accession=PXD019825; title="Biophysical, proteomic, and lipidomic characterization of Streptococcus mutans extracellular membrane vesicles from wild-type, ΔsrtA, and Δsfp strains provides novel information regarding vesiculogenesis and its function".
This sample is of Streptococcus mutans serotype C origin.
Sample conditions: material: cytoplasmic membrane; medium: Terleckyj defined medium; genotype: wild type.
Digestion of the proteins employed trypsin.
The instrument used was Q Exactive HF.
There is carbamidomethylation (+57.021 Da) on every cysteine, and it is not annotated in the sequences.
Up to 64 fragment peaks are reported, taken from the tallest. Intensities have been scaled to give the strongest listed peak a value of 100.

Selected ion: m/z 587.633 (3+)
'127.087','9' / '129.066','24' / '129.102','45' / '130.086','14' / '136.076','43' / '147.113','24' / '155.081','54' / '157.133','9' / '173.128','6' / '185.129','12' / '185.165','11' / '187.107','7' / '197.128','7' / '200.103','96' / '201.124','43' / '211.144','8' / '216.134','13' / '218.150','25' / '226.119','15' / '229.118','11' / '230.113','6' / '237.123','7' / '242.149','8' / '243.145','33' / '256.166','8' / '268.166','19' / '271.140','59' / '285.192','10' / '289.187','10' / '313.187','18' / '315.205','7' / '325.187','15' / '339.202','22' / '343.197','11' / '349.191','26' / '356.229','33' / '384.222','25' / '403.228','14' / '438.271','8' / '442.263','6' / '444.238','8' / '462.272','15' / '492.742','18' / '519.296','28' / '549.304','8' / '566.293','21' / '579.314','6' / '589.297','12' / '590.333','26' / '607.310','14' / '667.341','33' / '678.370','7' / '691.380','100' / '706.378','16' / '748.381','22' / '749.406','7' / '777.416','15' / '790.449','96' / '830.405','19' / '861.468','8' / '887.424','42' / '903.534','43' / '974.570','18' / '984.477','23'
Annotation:
129.102	y1-18
201.124	a2
136.076	immonium Y
887.424	y8
667.341	y6
218.150	y2
147.113	y1
984.477	y9
566.293	y5
830.405	y7
268.166	int(VAP)
492.742	y9^2
706.378	b6
325.187	int(VAPG)
226.119	int(APG)
777.416	b7
403.228	y4
130.086	y1-17
607.310	b5
589.297	b5-18
229.118	b2
289.187	y3
579.314	a5
Best hit: DLSKYVAPGYTYNAAK
ID confidence: very high
Modified residues: none | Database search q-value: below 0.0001 | From protein: Peptide ABC transporter substrate-binding protein (IGS65_006550, A0AAX1K1D8) | Organism: Streptococcus mutans | Measured neutral mass: 1759.877 Da
Another precursor seems to contribute: AGAALVTAGLMAK, charge 2, m/z 587.34; its peaks: b2 129.066, b3 200.103, b4 271.140, y3 349.191, b5 384.222, y4 462.272, y5 519.296, y6 590.333, y7 691.380, y8 790.449, y9 903.534, y10 974.570